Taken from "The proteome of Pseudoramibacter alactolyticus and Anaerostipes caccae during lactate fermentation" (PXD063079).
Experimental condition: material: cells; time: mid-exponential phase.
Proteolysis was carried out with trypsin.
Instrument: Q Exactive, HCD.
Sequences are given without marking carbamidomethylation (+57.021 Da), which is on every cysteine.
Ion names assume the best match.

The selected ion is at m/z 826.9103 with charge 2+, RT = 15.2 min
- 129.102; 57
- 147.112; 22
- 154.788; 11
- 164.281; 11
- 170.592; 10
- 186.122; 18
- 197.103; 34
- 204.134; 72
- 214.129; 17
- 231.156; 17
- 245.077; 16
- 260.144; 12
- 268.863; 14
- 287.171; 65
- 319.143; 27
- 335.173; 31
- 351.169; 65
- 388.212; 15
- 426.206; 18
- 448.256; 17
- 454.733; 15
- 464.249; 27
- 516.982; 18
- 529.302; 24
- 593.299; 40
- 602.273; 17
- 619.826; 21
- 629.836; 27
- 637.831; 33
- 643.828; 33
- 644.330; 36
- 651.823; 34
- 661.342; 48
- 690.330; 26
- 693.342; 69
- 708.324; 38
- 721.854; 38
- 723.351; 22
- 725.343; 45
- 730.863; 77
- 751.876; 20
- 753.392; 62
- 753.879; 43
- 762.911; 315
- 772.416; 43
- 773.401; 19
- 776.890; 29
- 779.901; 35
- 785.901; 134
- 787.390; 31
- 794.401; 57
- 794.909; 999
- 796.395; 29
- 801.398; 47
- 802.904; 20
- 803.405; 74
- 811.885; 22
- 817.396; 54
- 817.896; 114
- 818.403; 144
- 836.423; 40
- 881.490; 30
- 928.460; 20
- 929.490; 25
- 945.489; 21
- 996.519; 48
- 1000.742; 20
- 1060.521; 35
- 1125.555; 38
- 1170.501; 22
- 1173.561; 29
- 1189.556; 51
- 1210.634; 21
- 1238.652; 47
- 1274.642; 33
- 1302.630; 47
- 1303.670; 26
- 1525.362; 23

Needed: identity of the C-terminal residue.
K (lysine).

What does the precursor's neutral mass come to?
Evaluating 2 × (m/z − 1.00728) gives 1651.806 Da.

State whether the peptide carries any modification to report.
Yep: oxidation on M3 and oxidation on M12.

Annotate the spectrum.
y1 147.112, y2 204.134, y3 351.169, y4 464.249, y5 593.299, y6 708.324, y7 836.423, b2 214.129, b7 817.396, b8 945.489, b9 1060.521, b10 1189.556, b11 1302.630, b11²⁺ 651.823, b12²⁺ 725.343, y1-H2O 129.102, y2-H2O 186.122, y3-CH4SO 287.171, y7-CH4SO 772.416, y11-H2O 1274.642, y11-H2O²⁺ 637.831, b2-NH3 197.103, b4-CH4SO 426.206, b8-CH4SO 881.490, b8-NH3 928.460, b9-CH4SO 996.519, b10-CH4SO 1125.555, b11-CH4SO 1238.652, p-CH4SO²⁺ 794.909, p-H2O²⁺ 817.896, p-NH3²⁺ 818.403

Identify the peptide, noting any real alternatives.
GRM[Oxidation]EQAKKDEIM[Oxidation]GK (prob. 99%)

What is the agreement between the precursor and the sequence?
Compared with the calculated m/z (826.9084), the error amounts to +2.3 ppm.

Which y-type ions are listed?
y1, y2, y3, y4, y5, y6 and y7.

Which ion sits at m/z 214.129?
The m/z 214.129 peak is b2, meaning the first 2 residues (GR), charge 1+.